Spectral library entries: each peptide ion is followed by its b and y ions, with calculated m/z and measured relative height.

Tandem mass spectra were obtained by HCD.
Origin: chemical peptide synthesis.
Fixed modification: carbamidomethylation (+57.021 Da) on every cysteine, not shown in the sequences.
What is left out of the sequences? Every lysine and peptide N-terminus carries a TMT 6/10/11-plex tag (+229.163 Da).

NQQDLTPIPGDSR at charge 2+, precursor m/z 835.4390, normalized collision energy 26
175.119=4 <y1>
262.151=100 <y2>
344.213=6 <b1>
377.178=1 <y3>
434.199=1 <y4>
472.272=6 <b2>
531.252=29 <y5>
600.330=5 <b3>
715.357=39 <b4>
741.389=19 <y7>
828.441=13 <b5>
842.437=8 <y8>
929.489=27 <b6>
955.521=32 <y9>
1070.548=4 <y10>
1139.626=35 <b8>
1198.606=4 <y11>
1326.665=4 <y12>
1408.727=50 <b11>
1495.759=2 <b12>

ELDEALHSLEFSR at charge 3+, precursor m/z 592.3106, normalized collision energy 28
175.119=7 <y1>
262.151=3 <y2>
359.213=2 <b1>
409.219=13 <y3>
438.222=100 <y7²⁺>
472.297=3 <b2>
494.764=11 <y8²⁺>
519.277=52 <b7²⁺>
530.283=12 <y9²⁺>
538.262=17 <y4>
562.793=30 <b8²⁺>
587.324=26 <b3>
594.804=19 <y10²⁺>
619.335=3 <b9²⁺>
651.346=22 <y5>
683.856=9 <b10²⁺>
716.366=17 <b4>
738.378=59 <y6>
757.390=2 <b11²⁺>
787.404=35 <b5>
800.906=2 <b12²⁺>
875.437=20 <y7>
900.488=41 <b6>
988.521=2 <y8>

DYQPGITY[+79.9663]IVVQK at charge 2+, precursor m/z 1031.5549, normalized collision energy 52
345.197=100 <b1>
376.276=11 <y1>
504.334=5 <y2>
508.260=21 <b2>
603.403=3 <y3>
636.319=19 <b3>
702.471=1 <y4>
733.372=2 <b4>
790.393=6 <b5>
903.477=1 <b6>

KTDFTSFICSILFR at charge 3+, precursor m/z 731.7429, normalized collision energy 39
175.119=28 <y1>
294.218=3 <b1²⁺>
322.187=5 <y2>
402.255=100 <b3²⁺>
435.271=5 <y3>
475.789=8 <b4²⁺>
526.313=16 <b5²⁺>
569.829=30 <b6²⁺>
587.428=3 <b1>
635.388=11 <y5>
643.363=39 <b7²⁺>
699.905=14 <b8²⁺>
779.921=9 <b9²⁺>
795.418=21 <y6>
803.503=7 <b3>
823.437=8 <b10²⁺>
908.502=13 <y7>
1055.571=5 <y8>
1138.651=3 <b6>
1142.603=7 <y9>
1390.719=8 <y11>

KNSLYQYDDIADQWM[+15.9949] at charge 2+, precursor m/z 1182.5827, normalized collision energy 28
166.053=18 <y1>
352.133=76 <y2>
480.191=15 <y3>
587.428=15 <b1>
595.218=13 <y4>
666.255=15 <y5>
678.390=8 <b7²⁺>
701.471=7 <b2>
735.903=34 <b8²⁺>
779.339=9 <y6>
788.503=7 <b3>
793.417=80 <b9²⁺>
849.959=38 <b10²⁺>
885.477=26 <b11²⁺>
894.366=3 <y7>
901.587=20 <b4>
942.991=100 <b12²⁺>
1007.020=78 <b13²⁺>
1009.393=2 <y8>
1064.651=22 <b5>
1100.060=25 <b14²⁺>
1172.456=3 <y9>
1192.709=18 <b6>
1355.772=8 <b7>
1470.799=10 <b8>
1585.826=11 <b9>
1698.910=6 <b10>
1884.974=4 <b12>

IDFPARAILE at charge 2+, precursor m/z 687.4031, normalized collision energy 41
148.060=9 <y1>
261.145=15 <y2>
343.254=22 <b1>
458.281=100 <b2>
465.274=34 <b6²⁺>
500.793=12 <b7²⁺>
557.335=11 <b8²⁺>
601.367=5 <y5>
605.350=70 <b3>
613.877=5 <b9²⁺>
672.404=3 <y6>
702.402=5 <b4>
769.457=23 <y7>
773.440=14 <b5>
916.525=75 <y8>
929.541=1 <b6>
1031.552=11 <y9>